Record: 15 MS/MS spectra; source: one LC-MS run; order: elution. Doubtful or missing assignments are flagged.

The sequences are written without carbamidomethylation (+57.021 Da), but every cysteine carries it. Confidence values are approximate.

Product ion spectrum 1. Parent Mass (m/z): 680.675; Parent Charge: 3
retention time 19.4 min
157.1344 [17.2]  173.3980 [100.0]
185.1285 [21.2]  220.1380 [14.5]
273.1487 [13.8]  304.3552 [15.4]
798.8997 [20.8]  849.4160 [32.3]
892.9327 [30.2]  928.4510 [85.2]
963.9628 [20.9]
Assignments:
- a_2+, 157.1344
- b_2+, 185.1285
- y_15++, 798.8997
- y_16++, 849.4160
- y_17++, 892.9327
- y_18++, 928.4510
- y_19++, 963.9628
Peptide matches:
1. LAASTTESTSASHVSQGHLR [90%]
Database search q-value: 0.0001; Protein: Cobyric acid synthase (cobQ2, A0A0D8FTU4)

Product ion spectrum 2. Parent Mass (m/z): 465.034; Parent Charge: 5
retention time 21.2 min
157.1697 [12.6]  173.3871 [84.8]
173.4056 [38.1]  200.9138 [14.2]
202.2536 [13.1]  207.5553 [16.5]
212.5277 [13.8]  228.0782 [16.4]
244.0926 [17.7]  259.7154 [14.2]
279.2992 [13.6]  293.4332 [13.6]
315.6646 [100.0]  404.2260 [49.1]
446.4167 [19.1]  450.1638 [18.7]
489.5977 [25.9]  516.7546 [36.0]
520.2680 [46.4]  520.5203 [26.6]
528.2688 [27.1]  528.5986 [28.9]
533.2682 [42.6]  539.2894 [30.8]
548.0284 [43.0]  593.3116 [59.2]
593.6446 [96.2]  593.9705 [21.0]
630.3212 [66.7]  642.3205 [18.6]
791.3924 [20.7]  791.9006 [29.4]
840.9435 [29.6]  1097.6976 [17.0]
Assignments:
- b_2+, 244.0926
- y_6++, 315.6646
- y_4+, 404.2260
- y_14+++, 489.5977
- y_10++, 516.7546
- y_5+, 533.2682
- y_17+++, 593.3116
- y_17+++ isotope, 593.6446
- y_6+, 630.3212
- y_15++, 791.3924
- y_15++ isotope, 791.9006
- y_16++, 840.9435
Peptide matches:
1. DQDGKPVDALHIHGHAPEAASR [90%]
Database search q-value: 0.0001; Protein: Phosphoribulokinase (prk, A0A0D8FVP7)

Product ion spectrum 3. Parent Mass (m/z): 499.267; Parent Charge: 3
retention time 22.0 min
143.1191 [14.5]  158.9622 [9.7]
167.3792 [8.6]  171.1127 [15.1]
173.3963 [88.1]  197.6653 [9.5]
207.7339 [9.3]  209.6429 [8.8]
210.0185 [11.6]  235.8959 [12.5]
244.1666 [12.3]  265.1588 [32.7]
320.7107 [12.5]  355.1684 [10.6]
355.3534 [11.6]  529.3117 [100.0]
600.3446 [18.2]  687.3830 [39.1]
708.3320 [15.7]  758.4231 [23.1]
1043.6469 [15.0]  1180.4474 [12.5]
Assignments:
- a_2+, 143.1191
- b_2+, 171.1127
- y_5++, 265.1588
- y_5+, 529.3117
- y_6+, 600.3446
- y_7+, 687.3830
- y_8+, 758.4231
Peptide matches:
1. VAPSTPGQASAPIGSR [90%]
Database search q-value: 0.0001; Protein: Uncharacterized protein (FEAC_24840, A0A0D8FRN5)

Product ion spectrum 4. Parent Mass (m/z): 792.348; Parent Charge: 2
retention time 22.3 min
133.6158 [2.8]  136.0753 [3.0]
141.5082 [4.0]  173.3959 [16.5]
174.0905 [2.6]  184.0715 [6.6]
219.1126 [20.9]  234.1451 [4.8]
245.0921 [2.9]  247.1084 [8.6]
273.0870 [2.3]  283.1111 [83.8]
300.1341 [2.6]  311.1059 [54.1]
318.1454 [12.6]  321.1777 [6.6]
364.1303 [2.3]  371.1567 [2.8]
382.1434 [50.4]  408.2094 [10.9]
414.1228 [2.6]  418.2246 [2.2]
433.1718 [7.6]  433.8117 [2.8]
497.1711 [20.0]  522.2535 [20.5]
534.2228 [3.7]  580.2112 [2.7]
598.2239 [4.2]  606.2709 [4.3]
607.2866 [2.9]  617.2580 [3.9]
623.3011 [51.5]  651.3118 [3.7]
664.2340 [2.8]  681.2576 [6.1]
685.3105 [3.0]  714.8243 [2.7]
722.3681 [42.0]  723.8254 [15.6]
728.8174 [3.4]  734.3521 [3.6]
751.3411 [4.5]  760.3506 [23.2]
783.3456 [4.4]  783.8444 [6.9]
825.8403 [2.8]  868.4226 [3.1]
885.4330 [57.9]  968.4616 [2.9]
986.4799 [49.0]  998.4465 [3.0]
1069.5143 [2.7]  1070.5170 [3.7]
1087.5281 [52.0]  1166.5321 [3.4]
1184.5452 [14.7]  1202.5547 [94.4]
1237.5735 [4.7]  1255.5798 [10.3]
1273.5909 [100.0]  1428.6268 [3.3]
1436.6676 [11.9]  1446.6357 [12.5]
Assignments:
- immonium Y, 136.0753
- y_2+, 234.1451
- b_2-CH4SO+, 247.1084
- a_2+, 283.1111
- b_2+, 311.1059
- b_3-CH4SO+, 318.1454
- y_3+, 321.1777
- b_3-H2O+, 364.1303
- b_3+, 382.1434
- y_4+, 408.2094
- b_4-CH4SO+, 433.1718
- b_4+, 497.1711
- y_5+, 522.2535
- b_5-CH4SO+, 534.2228
- b_5-H2O+, 580.2112
- b_5+, 598.2239
- y_6-NH3+, 606.2709
- y_6+, 623.3011
- b_6-H2O+, 681.2576
- y_7+, 722.3681
- p-CH4SO++, 760.3506
- p-H2O++, 783.3456
- p-H2O++ isotope, 783.8444
- y_8+, 885.4330
- y_9-H2O+, 968.4616
- y_9+, 986.4799
- b_9-CH4SO+, 998.4465
- y_10-H2O+, 1069.5143
- y_10+, 1087.5281
- y_11-H2O+, 1184.5452
- y_11+, 1202.5547
- y_12-H2O+, 1255.5798
- y_12+, 1273.5909
- y_13+, 1436.6676
Peptide matches:
1. M[Oxidation]YADTTYVTNSSSK [99%]
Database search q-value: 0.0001; Protein: N,N-dimethylformamidase beta subunit-like C-terminal domain-containing protein (FEAC_25180, A0A0D8FRJ6)

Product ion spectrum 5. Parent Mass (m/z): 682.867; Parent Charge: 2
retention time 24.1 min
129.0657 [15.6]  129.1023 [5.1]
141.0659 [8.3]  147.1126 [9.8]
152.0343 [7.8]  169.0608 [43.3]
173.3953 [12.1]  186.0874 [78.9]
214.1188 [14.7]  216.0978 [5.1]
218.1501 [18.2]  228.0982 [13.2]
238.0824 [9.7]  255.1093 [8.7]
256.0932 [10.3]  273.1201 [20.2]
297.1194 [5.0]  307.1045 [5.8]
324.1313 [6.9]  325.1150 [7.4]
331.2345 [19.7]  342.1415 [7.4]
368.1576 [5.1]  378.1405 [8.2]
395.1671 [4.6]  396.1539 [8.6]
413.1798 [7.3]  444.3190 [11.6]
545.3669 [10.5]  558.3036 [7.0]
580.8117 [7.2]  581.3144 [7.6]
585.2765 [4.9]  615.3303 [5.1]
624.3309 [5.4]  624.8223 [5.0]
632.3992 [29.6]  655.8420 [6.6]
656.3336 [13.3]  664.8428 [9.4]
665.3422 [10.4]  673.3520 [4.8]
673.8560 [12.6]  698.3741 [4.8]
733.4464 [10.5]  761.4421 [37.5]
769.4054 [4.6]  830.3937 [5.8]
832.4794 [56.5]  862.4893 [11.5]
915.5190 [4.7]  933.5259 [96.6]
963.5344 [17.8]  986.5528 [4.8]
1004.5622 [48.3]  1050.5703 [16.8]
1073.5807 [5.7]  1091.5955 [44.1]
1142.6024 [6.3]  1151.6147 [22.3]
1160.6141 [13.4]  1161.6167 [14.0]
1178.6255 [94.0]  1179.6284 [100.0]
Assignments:
- y_1-H2O+, 129.1023
- y_1+, 147.1126
- b_2+, 214.1188
- y_2+, 218.1501
- y_3+, 331.2345
- y_4+, 444.3190
- y_5+, 545.3669
- y_12-H2O++, 624.3309
- y_12-NH3++, 624.8223
- p-H2O++, 673.8560
- y_7+, 733.4464
- y_8+, 862.4893
- y_9+, 963.5344
- y_10+, 1050.5703
- y_11+, 1151.6147
Peptide matches:
1. VNTSTESTTLLAK [98%]
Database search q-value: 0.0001; Protein: Lipoprotein (FEAC_28390, A0A0D8FR37)

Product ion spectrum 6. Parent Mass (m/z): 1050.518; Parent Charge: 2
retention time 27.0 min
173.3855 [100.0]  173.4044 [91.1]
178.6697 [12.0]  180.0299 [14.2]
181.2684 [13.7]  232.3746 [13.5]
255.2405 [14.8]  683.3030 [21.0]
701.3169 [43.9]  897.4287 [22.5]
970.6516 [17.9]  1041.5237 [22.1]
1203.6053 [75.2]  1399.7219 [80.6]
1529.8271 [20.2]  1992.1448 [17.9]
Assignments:
- b_8-H2O+, 683.3030
- b_8+, 701.3169
- b_10+, 897.4287
- p-H2O++, 1041.5237
- y_11+, 1203.6053
- y_13+, 1399.7219
Peptide matches:
1. SPSAGTAEPVPNQVGLETM[Oxidation]AK [60%]

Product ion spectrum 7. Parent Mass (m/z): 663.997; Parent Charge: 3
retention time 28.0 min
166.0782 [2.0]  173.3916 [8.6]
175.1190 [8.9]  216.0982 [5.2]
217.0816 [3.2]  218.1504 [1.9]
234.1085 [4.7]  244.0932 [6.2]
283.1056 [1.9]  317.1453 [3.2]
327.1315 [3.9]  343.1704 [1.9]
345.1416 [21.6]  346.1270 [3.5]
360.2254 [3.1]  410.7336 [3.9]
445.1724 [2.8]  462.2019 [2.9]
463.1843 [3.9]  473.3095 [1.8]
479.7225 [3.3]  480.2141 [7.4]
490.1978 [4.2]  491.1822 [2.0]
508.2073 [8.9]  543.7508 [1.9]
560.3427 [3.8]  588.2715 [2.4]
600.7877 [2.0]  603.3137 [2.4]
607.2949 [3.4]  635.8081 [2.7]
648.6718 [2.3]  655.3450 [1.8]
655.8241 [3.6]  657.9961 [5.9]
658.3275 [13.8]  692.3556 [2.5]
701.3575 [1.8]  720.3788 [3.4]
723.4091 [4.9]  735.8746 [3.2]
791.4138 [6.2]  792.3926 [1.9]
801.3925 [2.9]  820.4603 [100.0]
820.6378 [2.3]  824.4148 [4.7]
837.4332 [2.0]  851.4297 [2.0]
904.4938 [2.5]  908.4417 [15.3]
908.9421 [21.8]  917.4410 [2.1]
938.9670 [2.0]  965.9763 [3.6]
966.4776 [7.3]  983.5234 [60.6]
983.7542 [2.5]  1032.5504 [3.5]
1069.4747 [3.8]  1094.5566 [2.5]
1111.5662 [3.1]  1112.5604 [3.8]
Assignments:
- y_1+, 175.1190
- b_3+, 343.1704
- internal-SEGA, 345.1416
- b_8++, 479.7225
- b_10++, 543.7508
- y_5+, 607.2949
- b_12++, 635.8081
- p-H2O+++, 657.9961
- p-NH3+++, 658.3275
- b_13++, 692.3556
- y_6+, 720.3788
- b_14++, 735.8746
- y_7+, 791.4138
- b_15-H2O++, 792.3926
- b_15++, 801.3925
- y_15++, 824.4148
- y_8+, 904.4938
- b_17++, 908.4417
- y_17-NH3++, 908.9421
- y_17++, 917.4410
- y_10+, 1032.5504
- b_10-NH3+, 1069.4747
Peptide matches:
1. RADRENSEGAIALSMVDR [99%]
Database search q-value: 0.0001; Protein: Elongation factor Ts (tsf, A0A0D8FVW0)

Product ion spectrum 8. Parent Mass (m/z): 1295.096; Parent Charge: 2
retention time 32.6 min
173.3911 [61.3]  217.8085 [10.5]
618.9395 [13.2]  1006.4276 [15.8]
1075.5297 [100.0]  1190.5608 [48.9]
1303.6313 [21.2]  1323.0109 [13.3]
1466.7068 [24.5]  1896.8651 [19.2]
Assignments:
- b_10-H2O+, 1006.4276
- y_10+, 1075.5297
- y_11+, 1190.5608
- y_12+, 1303.6313
- y_13+, 1466.7068
- y_17+, 1896.8651
Peptide matches:
1. AGYNSTVEDSVYIDPNYQGQGVGR [60%]

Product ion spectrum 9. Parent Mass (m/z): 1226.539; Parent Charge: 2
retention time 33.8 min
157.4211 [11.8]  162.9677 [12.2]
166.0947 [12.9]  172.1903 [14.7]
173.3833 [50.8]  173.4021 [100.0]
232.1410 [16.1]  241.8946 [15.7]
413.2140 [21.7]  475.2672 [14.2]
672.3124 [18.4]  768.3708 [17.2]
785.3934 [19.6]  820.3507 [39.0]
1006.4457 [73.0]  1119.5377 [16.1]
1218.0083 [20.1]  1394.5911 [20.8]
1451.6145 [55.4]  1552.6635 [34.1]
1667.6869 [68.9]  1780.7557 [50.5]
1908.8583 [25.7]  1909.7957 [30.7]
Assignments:
- y_2+, 232.1410
- b_4+, 413.2140
- y_5+, 475.2672
- b_6+, 672.3124
- b_7-NH3+, 768.3708
- b_7+, 785.3934
- y_8+, 820.3507
- y_10+, 1006.4457
- y_11+, 1119.5377
- p-NH3++, 1218.0083
- y_13+, 1394.5911
- y_14+, 1451.6145
- y_15+, 1552.6635
- y_16+, 1667.6869
- y_17+, 1780.7557
- y_18+, 1908.8583
Peptide matches:
1. NINAMQLDTGCDISVDDDGSVGR [99%]
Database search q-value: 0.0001; Protein: Polyribonucleotide nucleotidyltransferase (pnp, A0A0D8FYI0)

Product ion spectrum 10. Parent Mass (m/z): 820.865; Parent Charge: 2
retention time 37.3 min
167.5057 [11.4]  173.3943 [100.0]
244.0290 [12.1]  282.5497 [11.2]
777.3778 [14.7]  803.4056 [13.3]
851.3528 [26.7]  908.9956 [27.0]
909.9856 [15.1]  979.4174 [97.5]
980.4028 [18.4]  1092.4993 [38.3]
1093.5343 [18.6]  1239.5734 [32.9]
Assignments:
- y_7+, 851.3528
- y_9+, 979.4174
- y_10+, 1092.4993
- y_11+, 1239.5734
Peptide matches:
1. DSAGAFLGASMDDIDR [90%]
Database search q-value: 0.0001; Protein: Type I phosphodiesterase / nucleotide pyrophosphatase (FEAC_21070, A0A0D8FS77)

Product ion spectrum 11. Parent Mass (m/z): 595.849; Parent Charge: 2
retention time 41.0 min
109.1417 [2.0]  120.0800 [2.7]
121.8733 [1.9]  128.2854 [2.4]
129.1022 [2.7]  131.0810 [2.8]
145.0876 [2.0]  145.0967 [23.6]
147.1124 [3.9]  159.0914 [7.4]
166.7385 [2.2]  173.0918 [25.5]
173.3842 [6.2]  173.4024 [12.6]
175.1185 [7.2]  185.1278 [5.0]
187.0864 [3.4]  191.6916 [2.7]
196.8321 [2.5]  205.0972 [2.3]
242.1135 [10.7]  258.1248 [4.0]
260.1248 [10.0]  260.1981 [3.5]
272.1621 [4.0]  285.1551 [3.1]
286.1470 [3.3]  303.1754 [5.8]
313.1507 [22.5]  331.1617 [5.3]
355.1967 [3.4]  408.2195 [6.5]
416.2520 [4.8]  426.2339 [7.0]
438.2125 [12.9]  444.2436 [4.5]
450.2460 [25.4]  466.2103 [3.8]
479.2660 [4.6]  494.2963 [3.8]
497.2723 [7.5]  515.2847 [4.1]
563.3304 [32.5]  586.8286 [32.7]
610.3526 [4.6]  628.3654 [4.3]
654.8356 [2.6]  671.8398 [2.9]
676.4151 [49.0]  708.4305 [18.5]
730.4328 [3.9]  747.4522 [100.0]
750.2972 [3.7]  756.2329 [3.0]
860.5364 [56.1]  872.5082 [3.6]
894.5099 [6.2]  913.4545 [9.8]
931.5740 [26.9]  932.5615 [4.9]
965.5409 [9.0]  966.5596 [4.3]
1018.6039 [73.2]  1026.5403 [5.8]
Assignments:
- immonium F, 120.0800
- a_2+, 145.0967
- b_2+, 173.0918
- y_1+, 175.1185
- internal-AL, 185.1278
- b_3-H2O+, 242.1135
- b_3+, 260.1248
- internal-SAL, 272.1621
- y_2+, 303.1754
- b_4-H2O+, 313.1507
- b_4+, 331.1617
- a_5+, 416.2520
- b_5-H2O+, 426.2339
- b_5+, 444.2436
- y_3+, 450.2460
- b_6-H2O+, 497.2723
- b_6+, 515.2847
- y_4+, 563.3304
- b_7-H2O+, 610.3526
- b_7+, 628.3654
- y_5+, 676.4151
- y_6+, 747.4522
- y_7+, 860.5364
- y_8+, 931.5740
- y_9+, 1018.6039
Peptide matches:
1. TASALALLFQR [99%]
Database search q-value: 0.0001; Protein: histidine kinase (cssS, A0A0D8FSL2)

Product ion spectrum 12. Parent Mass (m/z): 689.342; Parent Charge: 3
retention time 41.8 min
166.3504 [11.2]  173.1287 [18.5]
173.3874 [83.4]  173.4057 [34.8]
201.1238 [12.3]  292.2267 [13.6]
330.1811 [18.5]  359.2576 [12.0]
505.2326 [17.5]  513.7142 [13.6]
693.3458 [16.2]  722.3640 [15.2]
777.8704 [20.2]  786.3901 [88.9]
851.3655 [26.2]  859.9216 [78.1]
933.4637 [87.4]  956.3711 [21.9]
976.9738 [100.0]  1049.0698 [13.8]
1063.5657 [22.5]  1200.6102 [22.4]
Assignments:
- a_2+, 173.1287
- b_2+, 201.1238
- b_3-H2O+, 330.1811
- internal-FEEV, 505.2326
- y_12++, 693.3458
- y_6+, 722.3640
- y_13-NH3++, 777.8704
- y_13++, 786.3901
- y_14++, 859.9216
- y_15++, 933.4637
- y_16++, 976.9738
- y_9+, 1063.5657
- y_10+, 1200.6102
Peptide matches:
1. LSFFWNAHNNLFEEVAK [90%]
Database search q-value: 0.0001; Protein: Methylmalonyl-CoA mutase (scpA1, A0A0D8FXW3)

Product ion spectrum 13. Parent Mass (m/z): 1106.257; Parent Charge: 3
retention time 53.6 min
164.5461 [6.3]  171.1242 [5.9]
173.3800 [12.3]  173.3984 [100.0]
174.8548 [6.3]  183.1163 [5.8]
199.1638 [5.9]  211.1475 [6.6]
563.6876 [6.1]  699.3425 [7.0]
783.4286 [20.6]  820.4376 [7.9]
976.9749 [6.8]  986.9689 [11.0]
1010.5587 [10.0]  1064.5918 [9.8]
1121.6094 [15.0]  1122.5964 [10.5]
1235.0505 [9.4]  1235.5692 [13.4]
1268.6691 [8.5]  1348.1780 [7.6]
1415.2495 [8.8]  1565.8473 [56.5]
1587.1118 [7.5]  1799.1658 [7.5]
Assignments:
- b_8+, 699.3425
- y_15++, 783.4286
- b_11+, 1010.5587
- y_10+, 1064.5918
- y_11+, 1121.6094
- y_12+, 1268.6691
- y_15+, 1565.8473
Peptide matches:
1. SPGTLGADIVVGEGQSLGIPLSFGGPYLGLFAAR [60%]

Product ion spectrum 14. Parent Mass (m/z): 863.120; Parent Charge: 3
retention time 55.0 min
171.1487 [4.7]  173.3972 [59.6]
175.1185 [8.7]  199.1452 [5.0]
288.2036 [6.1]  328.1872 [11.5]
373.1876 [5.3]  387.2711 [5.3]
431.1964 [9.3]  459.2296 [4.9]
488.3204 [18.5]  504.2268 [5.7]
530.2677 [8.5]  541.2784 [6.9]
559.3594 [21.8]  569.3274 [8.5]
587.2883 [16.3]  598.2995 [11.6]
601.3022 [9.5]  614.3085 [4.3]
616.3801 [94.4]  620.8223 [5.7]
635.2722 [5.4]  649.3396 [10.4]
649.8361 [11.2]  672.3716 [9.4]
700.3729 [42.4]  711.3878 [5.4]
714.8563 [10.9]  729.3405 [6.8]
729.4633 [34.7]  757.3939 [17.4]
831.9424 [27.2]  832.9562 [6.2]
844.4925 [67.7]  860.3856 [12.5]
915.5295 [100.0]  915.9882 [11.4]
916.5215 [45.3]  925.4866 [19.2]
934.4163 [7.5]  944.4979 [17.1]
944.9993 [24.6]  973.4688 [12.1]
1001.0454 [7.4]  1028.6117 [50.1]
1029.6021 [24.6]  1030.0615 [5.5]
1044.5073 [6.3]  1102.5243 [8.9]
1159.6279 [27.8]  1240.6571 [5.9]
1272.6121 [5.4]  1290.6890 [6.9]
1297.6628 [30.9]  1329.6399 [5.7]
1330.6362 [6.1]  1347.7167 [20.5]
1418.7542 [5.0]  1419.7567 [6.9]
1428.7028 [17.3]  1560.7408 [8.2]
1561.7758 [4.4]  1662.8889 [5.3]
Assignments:
- a_2+, 171.1487
- y_1+, 175.1185
- b_2+, 199.1452
- y_2+, 288.2036
- b_3+, 328.1872
- internal-PFAG, 373.1876
- y_3+, 387.2711
- internal-VEMA, 431.1964
- b_4+, 459.2296
- y_4+, 488.3204
- internal-PFAGM, 504.2268
- b_5+, 530.2677
- internal-PAPFAG, 541.2784
- y_5+, 559.3594
- b_6+, 587.2883
- y_6+, 616.3801
- internal-PFAGMM, 635.2722
- b_7+, 700.3729
- y_7+, 729.4633
- b_8+, 757.3939
- y_16++, 831.9424
- y_8+, 844.4925
- y_9+, 915.5295
- y_18++, 915.9882
- b_10+, 925.4866
- y_19++, 944.4979
- y_19++ isotope, 944.9993
- y_20++, 1001.0454
- y_10+, 1028.6117
- b_13+, 1240.6571
- y_12+, 1290.6890
- b_14+, 1297.6628
- y_13+, 1347.7167
- y_14+, 1418.7542
- y_14+ isotope, 1419.7567
- b_15+, 1428.7028
- y_16+, 1662.8889
Peptide matches:
1. VVEMAGIGPAPFAGMMLADLGATVIR [99%]
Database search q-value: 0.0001; Protein: E-cinnamoyl-CoA:R-phenyllactate CoA transferase (fldA, A0A0D8FU31)

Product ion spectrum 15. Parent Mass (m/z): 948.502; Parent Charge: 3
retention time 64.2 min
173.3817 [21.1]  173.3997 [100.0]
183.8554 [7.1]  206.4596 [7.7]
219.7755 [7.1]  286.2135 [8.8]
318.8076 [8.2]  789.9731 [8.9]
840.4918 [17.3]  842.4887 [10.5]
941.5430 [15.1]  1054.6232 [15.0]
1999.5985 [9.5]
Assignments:
- y_8+, 840.4918
- y_9+, 941.5430
- y_10+, 1054.6232
Peptide matches:
1. EAMVAADVDSIVATMATLLTPVDVAAIR [60%]

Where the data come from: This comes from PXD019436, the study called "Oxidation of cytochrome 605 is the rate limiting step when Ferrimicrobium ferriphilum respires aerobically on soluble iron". Sampled organism(s): Ferrimicrobium acidiphilum DSM 19497. The protease here was trypsin. Fragment spectra were generated by HCD and measured on Orbitrap Fusion.